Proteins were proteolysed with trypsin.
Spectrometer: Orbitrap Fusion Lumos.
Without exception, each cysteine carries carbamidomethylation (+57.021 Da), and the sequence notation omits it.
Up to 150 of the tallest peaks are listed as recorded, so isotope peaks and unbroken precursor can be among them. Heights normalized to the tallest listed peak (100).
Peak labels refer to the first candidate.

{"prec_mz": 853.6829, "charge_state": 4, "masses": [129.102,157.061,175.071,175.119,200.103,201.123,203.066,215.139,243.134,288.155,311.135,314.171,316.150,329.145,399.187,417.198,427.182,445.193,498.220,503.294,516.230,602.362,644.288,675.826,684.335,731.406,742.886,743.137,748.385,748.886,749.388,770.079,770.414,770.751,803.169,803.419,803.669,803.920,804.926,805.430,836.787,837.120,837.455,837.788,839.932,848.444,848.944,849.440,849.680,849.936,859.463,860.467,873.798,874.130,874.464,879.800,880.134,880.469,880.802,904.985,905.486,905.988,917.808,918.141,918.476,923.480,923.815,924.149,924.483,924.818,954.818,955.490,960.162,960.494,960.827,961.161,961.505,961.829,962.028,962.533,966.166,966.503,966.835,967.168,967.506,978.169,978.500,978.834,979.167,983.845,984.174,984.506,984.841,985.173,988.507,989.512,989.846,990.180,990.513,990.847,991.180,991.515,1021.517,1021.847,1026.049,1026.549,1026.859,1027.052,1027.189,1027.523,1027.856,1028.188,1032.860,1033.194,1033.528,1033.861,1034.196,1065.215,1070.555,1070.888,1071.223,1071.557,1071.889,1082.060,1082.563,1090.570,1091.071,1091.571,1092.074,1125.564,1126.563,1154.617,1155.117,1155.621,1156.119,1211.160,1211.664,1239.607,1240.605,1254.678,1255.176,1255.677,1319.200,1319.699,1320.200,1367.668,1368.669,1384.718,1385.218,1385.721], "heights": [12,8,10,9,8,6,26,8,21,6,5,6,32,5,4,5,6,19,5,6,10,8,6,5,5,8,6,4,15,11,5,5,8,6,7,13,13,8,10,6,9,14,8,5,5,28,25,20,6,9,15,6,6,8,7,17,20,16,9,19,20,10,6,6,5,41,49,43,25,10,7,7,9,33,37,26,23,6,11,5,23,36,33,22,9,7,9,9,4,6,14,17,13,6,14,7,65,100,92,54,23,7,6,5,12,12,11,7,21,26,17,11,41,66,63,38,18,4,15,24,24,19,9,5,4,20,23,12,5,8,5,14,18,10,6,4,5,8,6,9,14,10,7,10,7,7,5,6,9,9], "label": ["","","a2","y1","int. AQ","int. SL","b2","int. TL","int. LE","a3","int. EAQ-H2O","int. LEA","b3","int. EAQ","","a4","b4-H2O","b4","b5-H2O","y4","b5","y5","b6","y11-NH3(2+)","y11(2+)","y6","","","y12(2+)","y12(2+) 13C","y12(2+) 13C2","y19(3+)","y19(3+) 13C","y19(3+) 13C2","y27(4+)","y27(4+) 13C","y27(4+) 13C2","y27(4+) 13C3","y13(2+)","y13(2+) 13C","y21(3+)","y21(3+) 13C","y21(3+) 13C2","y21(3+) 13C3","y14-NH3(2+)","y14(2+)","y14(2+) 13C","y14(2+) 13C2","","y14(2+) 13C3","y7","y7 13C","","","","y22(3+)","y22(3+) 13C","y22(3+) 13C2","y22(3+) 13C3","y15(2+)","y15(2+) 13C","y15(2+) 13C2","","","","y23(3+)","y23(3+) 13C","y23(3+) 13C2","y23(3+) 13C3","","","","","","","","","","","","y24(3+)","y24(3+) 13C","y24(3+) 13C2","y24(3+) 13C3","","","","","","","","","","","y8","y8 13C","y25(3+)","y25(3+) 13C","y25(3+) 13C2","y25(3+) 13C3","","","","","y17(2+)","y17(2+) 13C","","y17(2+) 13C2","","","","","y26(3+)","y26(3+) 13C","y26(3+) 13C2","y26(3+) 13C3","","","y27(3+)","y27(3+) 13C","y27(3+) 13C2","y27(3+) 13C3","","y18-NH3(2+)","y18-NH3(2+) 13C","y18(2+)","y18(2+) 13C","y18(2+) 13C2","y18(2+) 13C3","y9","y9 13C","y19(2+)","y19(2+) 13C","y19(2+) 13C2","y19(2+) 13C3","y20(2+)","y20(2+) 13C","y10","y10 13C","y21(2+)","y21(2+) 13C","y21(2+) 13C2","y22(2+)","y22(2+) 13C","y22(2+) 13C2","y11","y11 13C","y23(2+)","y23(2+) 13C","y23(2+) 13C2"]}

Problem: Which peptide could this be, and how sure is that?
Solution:
#1 SDLEAQMESLKEELLSLKQNHEQEVNTLR, probability 0.99